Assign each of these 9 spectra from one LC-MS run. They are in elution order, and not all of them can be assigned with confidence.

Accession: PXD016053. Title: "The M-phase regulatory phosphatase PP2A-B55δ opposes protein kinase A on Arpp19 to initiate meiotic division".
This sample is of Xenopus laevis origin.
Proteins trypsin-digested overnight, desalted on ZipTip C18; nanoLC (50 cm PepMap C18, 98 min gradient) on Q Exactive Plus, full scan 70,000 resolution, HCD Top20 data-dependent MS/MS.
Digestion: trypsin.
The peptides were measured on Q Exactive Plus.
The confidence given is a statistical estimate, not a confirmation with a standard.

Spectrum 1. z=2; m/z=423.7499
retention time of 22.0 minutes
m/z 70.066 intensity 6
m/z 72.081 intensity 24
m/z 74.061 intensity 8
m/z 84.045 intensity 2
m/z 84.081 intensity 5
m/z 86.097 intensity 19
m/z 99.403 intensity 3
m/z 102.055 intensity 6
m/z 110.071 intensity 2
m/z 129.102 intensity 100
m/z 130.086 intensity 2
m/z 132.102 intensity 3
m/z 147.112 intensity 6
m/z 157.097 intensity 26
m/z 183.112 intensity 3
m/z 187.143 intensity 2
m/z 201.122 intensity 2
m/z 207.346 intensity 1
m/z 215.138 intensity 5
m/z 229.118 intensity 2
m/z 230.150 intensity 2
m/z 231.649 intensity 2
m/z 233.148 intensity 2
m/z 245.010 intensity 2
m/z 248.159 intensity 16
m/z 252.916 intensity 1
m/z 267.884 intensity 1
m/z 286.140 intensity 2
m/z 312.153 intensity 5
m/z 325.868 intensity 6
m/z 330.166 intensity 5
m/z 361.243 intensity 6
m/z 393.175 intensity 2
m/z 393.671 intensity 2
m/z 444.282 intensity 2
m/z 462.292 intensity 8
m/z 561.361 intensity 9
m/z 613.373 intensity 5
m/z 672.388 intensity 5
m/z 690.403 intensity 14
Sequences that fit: {"GVEVTLTK": "high"}
Monoisotopic mass: 845.4858 Da; Precursor mass error: -0.7 ppm; Bonds covered: 6 of 7
Peak identities:
ion	m/z
a2	129.102
b2	157.097
Imm-V	72.081
Imm-L/I	86.097
y2	248.159
y6	690.403
y5	561.361
y4	462.292
Imm-T	74.061
y1	147.112
Imm-E	102.055
y3	361.243
internal EVT-18	312.153
internal TL	215.138
y6-18	672.388
Imm-K-17	84.081
internal EVT	330.166
internal VT-18	183.112
internal VE	229.118
y2-18	230.150
Imm-E-18	84.045
internal VT	201.122
y4(2+)	231.649
y1-17	130.086
y4-18	444.282
b3	286.140
internal TL-28	187.143

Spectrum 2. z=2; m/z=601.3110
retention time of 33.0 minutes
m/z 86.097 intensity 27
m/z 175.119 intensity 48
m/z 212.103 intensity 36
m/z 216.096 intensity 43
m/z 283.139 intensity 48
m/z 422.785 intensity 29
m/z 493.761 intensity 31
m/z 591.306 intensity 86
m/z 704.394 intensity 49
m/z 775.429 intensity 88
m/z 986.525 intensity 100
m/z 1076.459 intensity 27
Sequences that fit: {"TNPNALSTVER": "high"}
Monoisotopic mass: 1200.6099 Da; Precursor mass error: -2.0 ppm; Bonds covered: 5 of 10
Peak identities:
ion	m/z
y9	986.525
y7	775.429
y5	591.306
y6	704.394
internal PNA	283.139
y1	175.119
b2	216.096
internal NP	212.103
y9(2+)	493.761
Imm-L/I	86.097

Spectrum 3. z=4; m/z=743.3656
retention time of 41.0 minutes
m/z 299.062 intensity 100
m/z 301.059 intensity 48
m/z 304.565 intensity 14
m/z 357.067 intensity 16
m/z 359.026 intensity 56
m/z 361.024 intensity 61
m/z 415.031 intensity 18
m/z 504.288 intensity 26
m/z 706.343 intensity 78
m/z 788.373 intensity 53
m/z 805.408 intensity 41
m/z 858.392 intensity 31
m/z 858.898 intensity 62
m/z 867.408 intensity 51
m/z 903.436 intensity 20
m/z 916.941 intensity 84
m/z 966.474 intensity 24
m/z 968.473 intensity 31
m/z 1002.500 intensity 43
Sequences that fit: {"RPDGMYSRPVFGPDGTVVAYVSDSNRK": "fairly high"}
Monoisotopic mass: 2969.4454 Da; Precursor mass error: -4.1 ppm; Bonds covered: 8 of 26
Peak identities:
ion	m/z
b17(2+)	916.941
y6	706.343
b16-17(2+)	858.898
b14(2+)	788.373
b16(2+)	867.408
y7	805.408
b16-18(2+)	858.392
y8	968.473
y4	504.288
b18(2+)	966.474

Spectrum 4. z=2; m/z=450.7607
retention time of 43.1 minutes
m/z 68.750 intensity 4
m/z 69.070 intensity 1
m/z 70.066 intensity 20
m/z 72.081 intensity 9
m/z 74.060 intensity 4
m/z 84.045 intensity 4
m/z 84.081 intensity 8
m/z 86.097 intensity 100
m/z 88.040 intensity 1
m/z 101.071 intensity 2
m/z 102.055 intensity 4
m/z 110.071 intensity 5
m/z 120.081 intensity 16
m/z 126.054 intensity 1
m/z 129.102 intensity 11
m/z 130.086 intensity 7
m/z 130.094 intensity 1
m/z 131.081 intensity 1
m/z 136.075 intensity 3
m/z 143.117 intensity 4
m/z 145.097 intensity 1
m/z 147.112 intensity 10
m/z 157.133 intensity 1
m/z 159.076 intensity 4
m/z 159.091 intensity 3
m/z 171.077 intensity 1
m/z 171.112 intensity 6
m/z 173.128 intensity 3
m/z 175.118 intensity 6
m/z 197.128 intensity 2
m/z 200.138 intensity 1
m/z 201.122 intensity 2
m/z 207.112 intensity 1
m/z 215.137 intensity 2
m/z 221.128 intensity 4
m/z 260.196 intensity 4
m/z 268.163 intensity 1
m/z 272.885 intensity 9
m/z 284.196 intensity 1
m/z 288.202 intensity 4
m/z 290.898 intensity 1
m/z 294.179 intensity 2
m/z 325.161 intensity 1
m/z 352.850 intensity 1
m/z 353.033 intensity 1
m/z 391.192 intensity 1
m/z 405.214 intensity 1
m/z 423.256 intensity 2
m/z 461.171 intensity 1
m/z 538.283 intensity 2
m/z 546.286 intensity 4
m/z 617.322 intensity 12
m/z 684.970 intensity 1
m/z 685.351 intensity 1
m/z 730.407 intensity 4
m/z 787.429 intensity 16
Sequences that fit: {"IGLAEELR": "medium", "IGLAEEIR": "very low"}
Leucine and isoleucine cannot be told apart here.
Peak identities, taking the likeliest candidate:
ion	m/z
Imm-L/I	86.097
y7	787.429
y5	617.322
b2	171.112
y1	175.118
y2	288.202
a2	143.117
Imm-E-18	84.045
Imm-E	102.055
y4	546.286
y6	730.407
b3	284.196

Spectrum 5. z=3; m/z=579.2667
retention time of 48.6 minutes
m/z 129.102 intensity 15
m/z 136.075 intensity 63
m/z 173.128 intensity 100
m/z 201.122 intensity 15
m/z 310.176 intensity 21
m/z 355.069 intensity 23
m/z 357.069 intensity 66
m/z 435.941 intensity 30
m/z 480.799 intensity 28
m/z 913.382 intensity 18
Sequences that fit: {"SLYSMIQNDTSGEYK": "low"}
Peak identities:
ion	m/z
a2	173.128
Imm-Y	136.075
y2	310.176
y8	913.382
b2	201.122
y1-18	129.102

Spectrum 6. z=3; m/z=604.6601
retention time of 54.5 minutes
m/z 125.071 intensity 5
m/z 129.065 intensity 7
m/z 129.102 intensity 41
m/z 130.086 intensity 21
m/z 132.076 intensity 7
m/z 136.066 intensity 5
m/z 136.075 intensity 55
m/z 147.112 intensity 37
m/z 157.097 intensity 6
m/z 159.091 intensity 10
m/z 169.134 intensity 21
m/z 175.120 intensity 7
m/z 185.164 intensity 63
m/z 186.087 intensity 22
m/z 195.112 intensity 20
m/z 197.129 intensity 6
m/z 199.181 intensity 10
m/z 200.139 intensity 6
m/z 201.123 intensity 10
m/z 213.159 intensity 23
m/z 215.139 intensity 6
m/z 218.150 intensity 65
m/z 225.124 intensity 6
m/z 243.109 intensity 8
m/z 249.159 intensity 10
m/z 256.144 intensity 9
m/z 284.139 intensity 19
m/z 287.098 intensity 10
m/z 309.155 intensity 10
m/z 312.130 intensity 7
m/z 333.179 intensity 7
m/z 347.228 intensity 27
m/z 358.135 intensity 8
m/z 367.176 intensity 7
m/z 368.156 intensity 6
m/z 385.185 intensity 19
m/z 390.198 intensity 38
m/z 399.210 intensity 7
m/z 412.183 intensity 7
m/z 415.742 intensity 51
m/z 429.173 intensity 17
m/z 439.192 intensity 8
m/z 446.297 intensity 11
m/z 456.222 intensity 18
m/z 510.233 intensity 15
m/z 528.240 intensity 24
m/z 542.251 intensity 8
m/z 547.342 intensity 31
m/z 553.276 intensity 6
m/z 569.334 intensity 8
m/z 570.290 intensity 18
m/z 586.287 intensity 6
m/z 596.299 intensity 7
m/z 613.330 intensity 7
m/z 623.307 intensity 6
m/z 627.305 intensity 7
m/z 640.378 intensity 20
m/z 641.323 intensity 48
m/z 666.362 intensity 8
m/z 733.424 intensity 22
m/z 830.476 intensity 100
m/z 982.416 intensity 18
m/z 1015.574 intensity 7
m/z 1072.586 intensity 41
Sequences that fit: {"IVGGGDAAVGGQPWTVSLK": "high"}
Monoisotopic mass: 1810.9577 Da; Precursor mass error: +0.4 ppm; Bonds covered: 10 of 18
Peak identities:
ion	m/z
y7	830.476
a2	185.164
y7(2+)	415.742
b8	641.323
y10	1072.586
y1-18	129.102
y1	147.112
y5	547.342
y3	347.228
b2	213.159
internal GQ	186.087
y6	733.424
y1-17	130.086
internal PW	284.139
internal PWT	385.185
b7	570.290
y4	446.297
Imm-W	159.091
internal GGGD	287.098
internal TV	201.123
internal PW-28	256.144
internal GGQ	243.109
internal PWT-18	367.176
y12-17(2+)	613.330
y4-17(2+)	215.139
internal VG	157.097
b8-18	623.307

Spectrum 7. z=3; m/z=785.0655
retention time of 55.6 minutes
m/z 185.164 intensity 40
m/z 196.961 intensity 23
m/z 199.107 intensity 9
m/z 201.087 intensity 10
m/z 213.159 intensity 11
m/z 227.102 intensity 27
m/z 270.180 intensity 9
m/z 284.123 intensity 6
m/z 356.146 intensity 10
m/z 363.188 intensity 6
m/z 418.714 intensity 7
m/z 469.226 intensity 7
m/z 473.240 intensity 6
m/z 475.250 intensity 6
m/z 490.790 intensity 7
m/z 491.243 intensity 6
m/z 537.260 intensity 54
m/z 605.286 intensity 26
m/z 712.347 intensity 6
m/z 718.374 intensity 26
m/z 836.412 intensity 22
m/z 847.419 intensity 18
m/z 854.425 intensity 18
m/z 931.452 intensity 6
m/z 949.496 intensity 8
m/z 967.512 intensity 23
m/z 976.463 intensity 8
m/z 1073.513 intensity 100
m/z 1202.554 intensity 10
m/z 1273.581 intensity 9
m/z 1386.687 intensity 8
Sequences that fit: {"IVGVDPEGSILAEPEELNQTDK": "high"}
Monoisotopic mass: 2352.1697 Da; Precursor mass error: +2.1 ppm; Bonds covered: 13 of 21
Peak identities:
ion	m/z
y9	1073.513
y9(2+)	537.260
a2	185.164
internal PE	227.102
y6	718.374
y5	605.286
b10	967.512
b9-18	836.412
b9	854.425
y7	847.419
b2	213.159
y10	1202.554
internal EPE	356.146
internal AE	201.087
internal PE-28	199.107
b3	270.180
y11	1273.581
y8	976.463
y12	1386.687
b10-18	949.496
y4-18	473.240
internal PEG	284.123
y3	363.188
y4	491.243

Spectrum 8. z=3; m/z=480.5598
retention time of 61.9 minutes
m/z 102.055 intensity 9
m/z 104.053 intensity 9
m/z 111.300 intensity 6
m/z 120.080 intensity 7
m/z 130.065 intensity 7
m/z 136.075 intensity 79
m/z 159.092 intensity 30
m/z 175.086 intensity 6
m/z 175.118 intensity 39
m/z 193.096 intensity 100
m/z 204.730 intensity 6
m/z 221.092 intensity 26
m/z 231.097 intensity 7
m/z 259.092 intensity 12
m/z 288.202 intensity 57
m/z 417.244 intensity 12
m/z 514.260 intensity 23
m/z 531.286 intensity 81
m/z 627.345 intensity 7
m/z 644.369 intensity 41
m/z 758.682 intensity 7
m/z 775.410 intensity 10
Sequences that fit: {"GYEEWMLNEIR": "high"}
Monoisotopic mass: 1438.6551 Da; Precursor mass error: +1.7 ppm; Bonds covered: 7 of 10
Peak identities:
ion	m/z
a2	193.096
y4	531.286
Imm-Y	136.075
y2	288.202
y5	644.369
y1	175.118
Imm-W	159.092
b2	221.092
y4-17	514.260
y3	417.244
internal EE	259.092
y6	775.410
Imm-E	102.055
Imm-M	104.053
internal EE-28	231.097
y5-17	627.345

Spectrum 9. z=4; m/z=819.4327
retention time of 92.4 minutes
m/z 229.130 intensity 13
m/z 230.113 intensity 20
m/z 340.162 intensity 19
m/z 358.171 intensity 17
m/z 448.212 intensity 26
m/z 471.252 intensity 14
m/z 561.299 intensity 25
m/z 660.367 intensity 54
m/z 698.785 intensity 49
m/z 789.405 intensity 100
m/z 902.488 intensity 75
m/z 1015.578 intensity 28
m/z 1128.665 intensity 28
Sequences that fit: {"AGTQIENIDEDFRDGLKLMLLLEVISGER": "fairly high"}
Monoisotopic mass: 3273.6915 Da; Precursor mass error: +3.1 ppm; Bonds covered: 10 of 28
Peak identities:
ion	m/z
y7	789.405
y8	902.488
y6	660.367
y10	1128.665
y9	1015.578
y4	448.212
y5	561.299
b3	230.113
b4-18	340.162
b4	358.171
b5	471.252